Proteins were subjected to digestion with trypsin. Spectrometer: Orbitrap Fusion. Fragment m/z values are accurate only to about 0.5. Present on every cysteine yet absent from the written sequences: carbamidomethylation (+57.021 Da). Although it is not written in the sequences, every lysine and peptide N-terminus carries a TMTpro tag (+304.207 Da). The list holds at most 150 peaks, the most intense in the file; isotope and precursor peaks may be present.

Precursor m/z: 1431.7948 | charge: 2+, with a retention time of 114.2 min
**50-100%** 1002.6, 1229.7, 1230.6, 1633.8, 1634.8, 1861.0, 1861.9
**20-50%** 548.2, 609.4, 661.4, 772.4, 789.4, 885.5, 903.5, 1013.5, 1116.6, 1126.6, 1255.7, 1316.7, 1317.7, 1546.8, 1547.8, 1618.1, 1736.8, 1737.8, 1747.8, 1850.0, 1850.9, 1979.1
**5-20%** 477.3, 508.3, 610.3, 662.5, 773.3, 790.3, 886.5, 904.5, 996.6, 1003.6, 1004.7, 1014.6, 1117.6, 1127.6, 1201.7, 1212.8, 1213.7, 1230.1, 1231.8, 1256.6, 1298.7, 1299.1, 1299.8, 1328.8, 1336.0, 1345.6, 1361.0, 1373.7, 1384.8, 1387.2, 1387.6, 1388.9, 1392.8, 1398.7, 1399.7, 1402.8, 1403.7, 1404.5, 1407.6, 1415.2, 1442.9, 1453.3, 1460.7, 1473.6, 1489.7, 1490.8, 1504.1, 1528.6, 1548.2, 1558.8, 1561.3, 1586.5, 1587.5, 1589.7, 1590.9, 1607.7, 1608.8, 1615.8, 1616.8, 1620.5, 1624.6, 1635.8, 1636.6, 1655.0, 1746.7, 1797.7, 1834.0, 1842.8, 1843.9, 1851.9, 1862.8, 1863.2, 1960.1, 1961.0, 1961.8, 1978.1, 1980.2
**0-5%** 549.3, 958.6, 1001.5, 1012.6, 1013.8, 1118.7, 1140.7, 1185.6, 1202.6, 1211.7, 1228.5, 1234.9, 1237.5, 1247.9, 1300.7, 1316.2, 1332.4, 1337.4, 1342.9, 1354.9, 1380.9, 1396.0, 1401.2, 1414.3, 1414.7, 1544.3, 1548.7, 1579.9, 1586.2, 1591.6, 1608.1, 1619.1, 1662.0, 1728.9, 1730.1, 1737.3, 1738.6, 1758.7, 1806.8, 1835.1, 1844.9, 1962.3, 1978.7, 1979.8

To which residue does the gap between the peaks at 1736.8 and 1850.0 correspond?
Here the gap is 113.2, a match for leucine or isoleucine (L/I) with its residue mass of 113.1.

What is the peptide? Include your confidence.
- TAALQNVNISGSFELQLYTGK (0.99)

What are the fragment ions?
b2 at 477.3; y2 at 508.3; b3 at 548.2; b3+i at 549.3; y3 at 609.4; y3+i at 610.3; b4 at 661.4; b4+i at 662.5; y4 or b5-NH3 at 772.4; b5 at 789.4; b5+i at 790.3; y5 at 885.5; b6 at 903.5; b6+i at 904.5; y6-NH3 at 996.6; b7 at 1002.6; b7+i at 1003.6; y6 at 1013.5; b8 at 1116.6; b8+i at 1117.6; y7 at 1126.6; y7+i at 1127.6; a9 at 1201.7; b9-H2O at 1211.7; b9-NH3 at 1212.8; b9-NH3+i at 1213.7; b9 at 1229.7; y8 at 1255.7; y8+i at 1256.6; b10-H2O at 1298.7; b10-NH3 at 1299.8; b10-NH3+i at 1300.7; b10 at 1316.7; b10+i at 1317.7; b11 at 1373.7; y9-H2O at 1384.8; y9 at 1402.8; y9+i at 1403.7; b12 at 1460.7; y11 at 1546.8; y11+i at 1547.8; a13 at 1579.9; b13-H2O at 1589.7; y12-H2O at 1615.8; y12 at 1633.8; y12+i at 1634.8; y13-H2O at 1728.9; y13-H2O+i at 1730.1; b14 at 1736.8; b15 at 1850.0; b15+i at 1850.9; y14 at 1861.0; y14+i at 1861.9; y15 at 1960.1; b16 at 1978.1

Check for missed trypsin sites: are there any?
The peptide contains none.

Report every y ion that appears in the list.
y2, y3, y5, y6, y7, y8, y9, y11, y12, y14 and y15.

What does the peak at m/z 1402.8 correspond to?
At m/z 1402.8 the ion is y9, which denotes the last 9 residues (FELQLYTGK), charge 1+.